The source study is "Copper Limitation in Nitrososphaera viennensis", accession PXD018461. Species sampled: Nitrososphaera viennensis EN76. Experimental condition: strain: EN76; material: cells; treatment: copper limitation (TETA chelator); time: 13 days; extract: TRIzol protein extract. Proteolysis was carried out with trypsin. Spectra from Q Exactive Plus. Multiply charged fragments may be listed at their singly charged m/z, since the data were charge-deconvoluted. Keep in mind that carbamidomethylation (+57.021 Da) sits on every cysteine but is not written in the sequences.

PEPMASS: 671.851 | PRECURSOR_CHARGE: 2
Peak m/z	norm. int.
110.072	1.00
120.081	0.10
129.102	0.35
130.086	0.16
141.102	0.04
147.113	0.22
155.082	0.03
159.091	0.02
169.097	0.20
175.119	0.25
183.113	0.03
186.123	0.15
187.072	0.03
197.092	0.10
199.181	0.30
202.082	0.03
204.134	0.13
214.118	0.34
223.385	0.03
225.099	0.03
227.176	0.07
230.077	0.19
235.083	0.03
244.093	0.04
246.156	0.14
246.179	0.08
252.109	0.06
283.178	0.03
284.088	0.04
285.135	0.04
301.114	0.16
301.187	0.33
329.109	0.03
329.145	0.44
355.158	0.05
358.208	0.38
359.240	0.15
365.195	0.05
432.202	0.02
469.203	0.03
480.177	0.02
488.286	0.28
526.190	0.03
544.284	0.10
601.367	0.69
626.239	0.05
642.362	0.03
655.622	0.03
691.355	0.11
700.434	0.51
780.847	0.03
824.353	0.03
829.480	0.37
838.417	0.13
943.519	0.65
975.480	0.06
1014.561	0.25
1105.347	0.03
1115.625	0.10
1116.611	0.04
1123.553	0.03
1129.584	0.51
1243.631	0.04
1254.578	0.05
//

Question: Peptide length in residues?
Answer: Length: 12 residues.

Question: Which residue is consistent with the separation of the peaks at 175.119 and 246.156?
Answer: Taking the difference yields 71.037, in agreement with alanine (A), residue mass 71.037.

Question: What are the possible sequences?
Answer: VNDANEVIEIAR
Match confidence: 0.99
Close rivals: -

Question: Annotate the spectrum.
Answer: y1 at 175.119, a2 at 186.123, int(DA) at 187.072, b2-NH3 at 197.092, int(ND-CO) at 202.082, b2 at 214.118, int(ND) at 230.077, int(NE) at 244.093, y2 at 246.156, int(NDA) at 301.114, b3 at 329.145, y3 at 359.240, y4 at 488.286, y5 at 601.367, b6-NH3 at 626.239, y6 at 700.434, y7 at 829.480, y8 at 943.519, y9 at 1014.561, y10 at 1129.584, y11 at 1243.631

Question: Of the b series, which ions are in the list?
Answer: b2 and b3.

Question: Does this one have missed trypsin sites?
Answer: No site was missed.